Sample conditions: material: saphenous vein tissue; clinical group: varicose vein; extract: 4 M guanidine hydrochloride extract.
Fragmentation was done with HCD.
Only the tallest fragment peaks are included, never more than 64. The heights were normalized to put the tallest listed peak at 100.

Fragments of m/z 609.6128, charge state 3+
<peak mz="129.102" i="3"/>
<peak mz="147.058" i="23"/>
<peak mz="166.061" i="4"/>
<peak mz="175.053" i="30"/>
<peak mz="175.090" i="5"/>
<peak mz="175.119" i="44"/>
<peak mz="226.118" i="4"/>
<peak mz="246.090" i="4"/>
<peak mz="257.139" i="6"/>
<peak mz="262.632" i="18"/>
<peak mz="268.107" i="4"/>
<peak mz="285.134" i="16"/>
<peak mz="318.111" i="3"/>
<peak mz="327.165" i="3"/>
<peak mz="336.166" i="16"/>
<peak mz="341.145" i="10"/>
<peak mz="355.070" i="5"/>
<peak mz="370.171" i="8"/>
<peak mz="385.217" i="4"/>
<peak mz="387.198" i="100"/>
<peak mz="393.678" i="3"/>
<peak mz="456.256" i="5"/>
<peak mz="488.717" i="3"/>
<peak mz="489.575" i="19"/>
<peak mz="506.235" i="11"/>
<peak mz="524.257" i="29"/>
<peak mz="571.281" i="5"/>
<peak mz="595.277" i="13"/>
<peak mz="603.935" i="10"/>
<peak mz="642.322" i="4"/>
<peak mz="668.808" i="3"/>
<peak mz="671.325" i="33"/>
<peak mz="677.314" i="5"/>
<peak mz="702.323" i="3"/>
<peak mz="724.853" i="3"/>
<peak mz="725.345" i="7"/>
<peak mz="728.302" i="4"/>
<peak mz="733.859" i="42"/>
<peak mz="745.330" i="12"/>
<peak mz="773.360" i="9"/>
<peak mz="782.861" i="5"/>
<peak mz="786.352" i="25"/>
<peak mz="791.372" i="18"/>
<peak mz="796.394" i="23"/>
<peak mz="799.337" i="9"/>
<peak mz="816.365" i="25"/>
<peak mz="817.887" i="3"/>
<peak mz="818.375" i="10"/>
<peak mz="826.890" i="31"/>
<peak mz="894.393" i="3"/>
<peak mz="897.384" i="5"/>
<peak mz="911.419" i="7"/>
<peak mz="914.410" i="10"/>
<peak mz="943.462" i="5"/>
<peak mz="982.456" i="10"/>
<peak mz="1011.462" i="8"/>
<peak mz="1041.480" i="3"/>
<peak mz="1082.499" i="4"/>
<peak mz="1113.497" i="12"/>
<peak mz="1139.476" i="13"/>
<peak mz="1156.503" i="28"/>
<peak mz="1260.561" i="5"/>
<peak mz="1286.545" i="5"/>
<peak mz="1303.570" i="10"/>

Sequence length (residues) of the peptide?
15 residues in total.

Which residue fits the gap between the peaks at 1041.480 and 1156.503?
The distance between the peaks is 115.023, which fits the residue mass of aspartate (D), 115.027.

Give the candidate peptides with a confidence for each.
[Carbamyl]-MADIRDAPQDFHPDR
P(correct): 99%
Lower-ranked matches: nothing close

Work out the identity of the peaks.
* 175.119 = y(1)
* 387.198 = y(3)
* 524.257 = y(4)
* 262.632 = y(4)++
* 671.325 = y(5)
* 336.166 = y(5)++
* 786.352 = y(6)
* 393.678 = y(6)++
* 914.410 = y(7)
* 1011.462 = y(8)
* 506.235 = y(8)++
* 1082.499 = y(9)
* 677.314 = y(11)++
* 733.859 = y(12)++
* 489.575 = y(12)+++
* 791.372 = y(13)++
* 826.890 = y(14)++
* 175.053 = b(1)
* 246.090 = b(2)
* 745.330 = b(6)
* 816.365 = b(7)
* 1041.480 = b(9)
* 1156.503 = b(10)
* 1303.570 = b(11)
* 370.171 = y(3)-NH3
* 897.384 = y(7)-NH3
* 668.808 = y(11)-NH3++
* 724.853 = y(12)-H2O++
* 725.345 = y(12)-NH3++
* 782.861 = y(13)-NH3++
* 817.887 = y(14)-H2O++
* 818.375 = y(14)-NH3++
* 728.302 = b(6)-NH3
* 799.337 = b(7)-NH3
* 1139.476 = b(10)-NH3
* 1286.545 = b(11)-NH3
* 147.058 = a(1)
* 603.935 = p-NH3+++
* 226.118 = int. PQ
* 257.139 = int. FH-CO
* 285.134 = int. FH
* 341.145 = int. PQD
* 385.217 = int. DIR
* 456.256 = int. ADIR